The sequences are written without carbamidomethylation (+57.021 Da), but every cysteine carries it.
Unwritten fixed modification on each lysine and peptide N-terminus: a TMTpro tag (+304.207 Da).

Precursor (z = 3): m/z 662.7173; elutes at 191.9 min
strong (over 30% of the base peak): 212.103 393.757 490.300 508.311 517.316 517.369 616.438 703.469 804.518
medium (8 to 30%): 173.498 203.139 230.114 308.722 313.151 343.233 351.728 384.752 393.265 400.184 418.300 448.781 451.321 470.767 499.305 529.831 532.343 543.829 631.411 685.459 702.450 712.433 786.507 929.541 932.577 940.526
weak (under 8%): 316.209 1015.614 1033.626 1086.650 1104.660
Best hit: GIGVAASSVPMNFK
Confidence in the match: strong
Molecular formula: C77[13C]14H150N18[15N]4O24S | Calculated monoisotopic mass: 1985.1265 Da | Error: +1.8 ppm | Bonds covered: 6 of 13 | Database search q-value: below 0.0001 | Observed mass: 1985.130 Da | Residues whose order the peaks leave open: G1-G3, A6-V9, P10-M11, N12-F13
Peak identities: y1 = 451.321 | y5++ = 470.767 | b3 = 532.343 | b4 = 631.411 | b5 = 702.450 | y3 = 712.433 | b8-H2O = 929.541 | y5 = 940.526

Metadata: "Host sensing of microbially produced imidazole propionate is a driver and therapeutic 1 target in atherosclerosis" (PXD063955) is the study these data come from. organism=Mus musculus. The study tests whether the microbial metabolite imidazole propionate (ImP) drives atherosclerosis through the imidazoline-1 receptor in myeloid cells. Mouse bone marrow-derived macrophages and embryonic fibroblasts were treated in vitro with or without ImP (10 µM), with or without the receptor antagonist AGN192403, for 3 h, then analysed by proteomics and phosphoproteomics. Digestion protease: trypsin. Fragmentation by HCD; spectra measured on Orbitrap Fusion.